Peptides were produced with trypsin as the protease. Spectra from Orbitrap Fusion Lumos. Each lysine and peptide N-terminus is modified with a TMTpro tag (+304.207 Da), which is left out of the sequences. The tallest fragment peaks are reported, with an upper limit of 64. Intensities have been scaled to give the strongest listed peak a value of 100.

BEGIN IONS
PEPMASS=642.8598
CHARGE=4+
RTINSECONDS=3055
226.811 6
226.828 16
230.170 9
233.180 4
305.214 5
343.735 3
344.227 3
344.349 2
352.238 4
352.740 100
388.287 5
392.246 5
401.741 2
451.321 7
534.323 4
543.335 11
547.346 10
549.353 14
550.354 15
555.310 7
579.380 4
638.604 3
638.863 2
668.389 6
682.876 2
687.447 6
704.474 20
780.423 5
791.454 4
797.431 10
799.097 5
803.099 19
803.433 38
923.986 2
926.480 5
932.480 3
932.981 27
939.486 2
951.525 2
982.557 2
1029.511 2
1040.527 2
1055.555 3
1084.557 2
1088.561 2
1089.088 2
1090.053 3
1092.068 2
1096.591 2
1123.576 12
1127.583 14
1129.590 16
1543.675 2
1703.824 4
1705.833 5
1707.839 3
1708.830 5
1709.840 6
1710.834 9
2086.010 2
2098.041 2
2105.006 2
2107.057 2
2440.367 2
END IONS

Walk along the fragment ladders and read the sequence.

From precursor m/z 642.8598 and charge 4+, the neutral mass comes to 2567.410 Da.

The y series goes from the C-terminus, and its starting value is water plus a proton (19.018):
y? 704.474: +685.456 = an unread stretch
y? 982.557: +278.083 = perhaps D + Y, or M + M(+15.99) (order unknown)
y? 1096.591: +114.034 = N
Final y -> MH+: 1471.83 = an unread stretch

b series, read from the N-terminus, beginning at a proton (1.007):
b1 392.246: +391.239 = S with the terminal +304.21
b2 555.310: +163.064 = Y
b3 668.389: +113.079 = L/I
b4 797.431: +129.042 = E
b5 926.480: +129.049 = E
b6 1040.527: +114.047 = N

The complement of y 1096.591 lies 432.31 from b 1040.527: K(+304.21)

The steps fix SYLEENKN[gap 278.083][gap 685.456], where a mass stands for residues that they leave open. Read L as L or I.

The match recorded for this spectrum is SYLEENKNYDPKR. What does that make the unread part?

The gap of 278.083 is YD, calculated 278.090.
The gap of 685.456 is PK[TMTpro]R, calculated 685.456.
Whole peptide: calculated 2567.417 Da, measured 2567.410.

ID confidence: 0.99
Ion assignments:
mz,ion
352.74,y3^2
932.98,b10^2
704.47,y3
797.43,b4
555.31,b2
668.39,b3
687.45,y3-NH3
392.25,b1
305.21,tag ion
926.48,b5
344.23,y3-NH3^2
638.60,parent-NH3^4
1089.09,y12^2
1040.53,b6
923.99,b10-H2O^2
1096.59,y6
401.74,y4-NH3^2
982.56,y5